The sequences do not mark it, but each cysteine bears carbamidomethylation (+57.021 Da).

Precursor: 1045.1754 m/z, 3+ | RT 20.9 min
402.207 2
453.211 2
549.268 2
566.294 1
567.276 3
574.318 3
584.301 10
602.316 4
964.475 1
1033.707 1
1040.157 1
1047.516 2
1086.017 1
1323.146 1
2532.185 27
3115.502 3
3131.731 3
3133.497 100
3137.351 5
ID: NSLSSLPTYSTGGAEPTTNSPGGHLPSHGPGR (confidence 60%) / other (confidence 40%)
Precursor neutral mass: 3132.504 Da
Interpreted peaks:
402.207 2 y8-NH3++
453.211 2 unknown
549.268 2 unknown
566.294 1 unknown
567.276 3 unknown
574.318 3 a6
584.301 10 b6-H2O
602.316 4 b6
964.475 1 unknown
1033.707 1 unknown
1040.157 1 unknown
1047.516 2 unknown
1086.017 1 y23++
1323.146 1 y27++
2532.185 27 y26
3115.502 3 unknown
3131.731 3 unknown
3133.497 100 p
3137.351 5 unknown

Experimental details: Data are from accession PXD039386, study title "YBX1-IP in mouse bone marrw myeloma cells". The analysed material came from Mus musculus. Protease for the digest: trypsin. The fragmentation method was CID, and the measurements were made on Q Exactive HF.